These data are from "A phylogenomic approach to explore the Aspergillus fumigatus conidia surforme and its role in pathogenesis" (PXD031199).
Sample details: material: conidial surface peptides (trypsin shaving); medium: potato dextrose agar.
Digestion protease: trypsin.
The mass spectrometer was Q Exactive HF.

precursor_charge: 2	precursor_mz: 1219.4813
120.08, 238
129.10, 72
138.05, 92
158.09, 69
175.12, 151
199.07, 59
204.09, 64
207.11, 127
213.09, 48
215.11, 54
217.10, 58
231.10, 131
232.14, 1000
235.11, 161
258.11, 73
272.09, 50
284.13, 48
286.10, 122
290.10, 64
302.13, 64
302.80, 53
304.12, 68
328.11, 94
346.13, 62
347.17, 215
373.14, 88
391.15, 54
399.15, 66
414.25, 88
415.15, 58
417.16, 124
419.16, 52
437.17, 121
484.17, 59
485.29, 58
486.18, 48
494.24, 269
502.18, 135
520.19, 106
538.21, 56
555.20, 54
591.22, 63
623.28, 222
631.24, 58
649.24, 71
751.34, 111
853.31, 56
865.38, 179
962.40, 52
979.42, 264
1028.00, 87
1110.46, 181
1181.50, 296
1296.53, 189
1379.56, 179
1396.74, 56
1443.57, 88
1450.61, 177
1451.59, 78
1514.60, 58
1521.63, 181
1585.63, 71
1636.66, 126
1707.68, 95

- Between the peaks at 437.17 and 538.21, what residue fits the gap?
  The peaks are 101.04 apart, matching threonine (T) with residue mass 101.05.

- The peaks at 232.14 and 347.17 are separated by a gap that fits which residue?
  A residue mass of 115.03, that of aspartate (D), matches the observed gap of 115.03.

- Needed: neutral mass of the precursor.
  In daltons, 2436.948, from (m/z − 1.00728) × 2.

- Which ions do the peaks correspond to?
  {"y1 +R": 175.12, "y2 +G": 232.14, "y3 +D": 347.17, "y4 +F": 494.24, "y5 +E": 623.28, "y6 +Q": 751.34, "y7 +N": 865.38, "y8 +N": 979.42, "y9 +M": 1110.46, "y10 +A": 1181.50, "y11 +D": 1296.53, "y12 +M[Oxidation]": 1443.57, "y13 +A": 1514.60, "y14 +A": 1585.63, "b2 +FS": 235.11, "b4 +SD": 437.17, "b5 +T": 538.21, "b8 +EAD": 853.31, "y1-NH3": 158.09, "y2-NH3": 215.11, "y8-NH3": 962.40, "y12-CH4SO": 1379.56, "y13-CH4SO": 1450.61, "y14-CH4SO": 1521.63, "y15-CH4SO": 1636.66, "b2-H2O": 217.10, "b4-H2O": 419.16, "b6-H2O": 649.24, "a2": 207.11, "int(TE-H2O)": 213.09, "int(TE)": 231.10, "int(QE)": 258.11, "int(SSD-H2O)": 272.09, "int(TEA-H2O)": 284.13, "int(SDT-H2O)": 286.10, "int(SSD)": 290.10, "int(TEA)": 302.13, "int(SDT)": 304.12, "int(DTE-H2O)": 328.11, "int(DTE)": 346.13, "int(SSDT)": 391.15, "int(DTEA)": 417.16, "imm(F)": 120.08}

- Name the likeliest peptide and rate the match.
  FSSDTEADAAM[Oxidation]DAMNNQEFDGR
Estimated confidence: 99%

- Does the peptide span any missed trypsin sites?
  There are none.

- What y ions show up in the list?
  y1, y2, y3, y4, y5, y6, y7, y8, y9, y10, y11, y12, y13 and y14.

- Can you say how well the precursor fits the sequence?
  Error +1.9 ppm vs. calculated m/z 1219.4790.